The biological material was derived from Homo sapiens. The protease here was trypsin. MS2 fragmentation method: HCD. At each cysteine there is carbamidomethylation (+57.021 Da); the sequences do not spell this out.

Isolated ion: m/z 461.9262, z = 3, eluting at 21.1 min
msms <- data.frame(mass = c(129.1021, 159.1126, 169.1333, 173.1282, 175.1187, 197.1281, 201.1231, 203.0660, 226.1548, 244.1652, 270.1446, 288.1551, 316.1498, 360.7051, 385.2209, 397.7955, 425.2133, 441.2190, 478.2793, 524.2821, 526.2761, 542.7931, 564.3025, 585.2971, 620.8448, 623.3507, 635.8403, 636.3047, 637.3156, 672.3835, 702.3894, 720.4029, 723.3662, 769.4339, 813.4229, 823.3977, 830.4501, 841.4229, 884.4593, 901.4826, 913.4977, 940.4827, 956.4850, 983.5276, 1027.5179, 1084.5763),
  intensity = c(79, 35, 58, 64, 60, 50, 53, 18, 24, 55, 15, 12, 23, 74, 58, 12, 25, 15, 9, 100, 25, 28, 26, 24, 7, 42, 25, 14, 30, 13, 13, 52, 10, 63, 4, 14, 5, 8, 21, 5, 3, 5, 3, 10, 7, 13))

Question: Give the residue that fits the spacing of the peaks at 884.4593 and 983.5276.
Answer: gap=99.0683; residue=valine (V); residue mass=99.0684

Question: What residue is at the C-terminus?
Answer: K, that is, lysine.

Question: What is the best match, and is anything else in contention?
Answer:
#1 LSVTVDPKYHPK: 99%

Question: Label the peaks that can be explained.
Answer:
y1-H2O 129.1021
a2 173.1282
b2 201.1231
y2-H2O 226.1548
y2 244.1652
internal-SVT-H2O 270.1446
internal-SVT 288.1551
internal-TVD 316.1498
y6++ 385.2209
y4-H2O 526.2761
y9++ 542.7931
y11++ 635.8403
y5 672.3835
y6 769.4339
y7 884.4593
y8 983.5276
y9 1084.5763

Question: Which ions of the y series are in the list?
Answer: y2, y5, y6, y7, y8, y9 and y11.

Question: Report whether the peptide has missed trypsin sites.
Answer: Yes, 1; the enzyme did not cut after K8.

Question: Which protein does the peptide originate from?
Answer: Vigilin (HDLBP, Q00341), residues 1055 to 1066.